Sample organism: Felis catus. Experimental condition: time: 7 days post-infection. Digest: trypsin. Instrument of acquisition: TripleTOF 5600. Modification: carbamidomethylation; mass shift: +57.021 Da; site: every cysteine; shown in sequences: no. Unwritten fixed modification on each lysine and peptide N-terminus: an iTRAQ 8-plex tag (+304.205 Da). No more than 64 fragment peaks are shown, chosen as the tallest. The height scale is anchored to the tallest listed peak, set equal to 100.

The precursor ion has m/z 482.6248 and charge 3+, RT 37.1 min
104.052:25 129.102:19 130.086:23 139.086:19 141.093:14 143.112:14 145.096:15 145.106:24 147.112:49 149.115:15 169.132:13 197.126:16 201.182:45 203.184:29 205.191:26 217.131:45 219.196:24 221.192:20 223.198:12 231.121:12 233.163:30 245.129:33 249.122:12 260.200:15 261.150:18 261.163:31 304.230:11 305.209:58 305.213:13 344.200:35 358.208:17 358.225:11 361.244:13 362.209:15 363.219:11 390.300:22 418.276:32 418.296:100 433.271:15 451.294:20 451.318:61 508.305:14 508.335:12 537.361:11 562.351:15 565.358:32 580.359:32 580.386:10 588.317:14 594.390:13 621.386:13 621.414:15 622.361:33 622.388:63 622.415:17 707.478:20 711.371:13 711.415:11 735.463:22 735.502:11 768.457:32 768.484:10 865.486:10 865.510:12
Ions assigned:
  451.318 y1
  580.359 y2
  711.415 y3
  418.296 b1
  565.358 b2
  622.388 b3
  735.463 b4
  562.351 y2-H2O
  390.300 a1
  537.361 a2
  594.390 a3
  707.478 a4
  104.052 immonium M
  305.213 cleaved tag
Matches: {"IFGLMEK": 0.99}
Modifications: only the fixed ones | Molecular formula: C53[13C]14H112N14[15N]2O16S | Explained intensity: 30% | Bond coverage: 6 of 6 | Taxon: Felis catus | Observed mass: 1444.853 Da